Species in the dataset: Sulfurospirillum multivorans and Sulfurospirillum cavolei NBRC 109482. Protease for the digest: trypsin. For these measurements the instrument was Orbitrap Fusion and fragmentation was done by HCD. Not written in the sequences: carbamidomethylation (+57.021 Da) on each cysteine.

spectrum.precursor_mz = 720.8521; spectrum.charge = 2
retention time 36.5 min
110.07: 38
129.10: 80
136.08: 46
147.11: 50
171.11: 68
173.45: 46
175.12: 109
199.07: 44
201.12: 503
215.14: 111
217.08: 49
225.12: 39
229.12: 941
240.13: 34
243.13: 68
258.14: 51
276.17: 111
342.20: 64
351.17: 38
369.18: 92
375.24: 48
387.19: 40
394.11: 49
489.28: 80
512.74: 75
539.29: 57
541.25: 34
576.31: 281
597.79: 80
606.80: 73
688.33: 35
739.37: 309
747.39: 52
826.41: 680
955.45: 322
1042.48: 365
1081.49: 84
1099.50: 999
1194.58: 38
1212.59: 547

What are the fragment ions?
136.08	Imm-Y
171.11	LG internal
175.12	y1
199.07	SE-H2O internal
201.12	a2
215.14	EL-CO internal
217.08	SE internal
225.12	EL-H2O internal
229.12	b2
240.13	LGS-H2O internal
243.13	EL internal
258.14	LGS internal
276.17	y2
342.20	b3
375.24	y3
387.19	ELGS internal
489.28	y4
512.74	y9-H2O^2+
541.25	y10-H2O^2+
576.31	y5
597.79	y11-H2O^2+
606.80	y11^2+
739.37	y6
826.41	y7
955.45	y8
1042.48	y9
1081.49	y10-H2O
1099.50	y10
1194.58	y11-H2O
1212.59	y11

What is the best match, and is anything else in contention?
  VELGSESYSNVTR | 0.99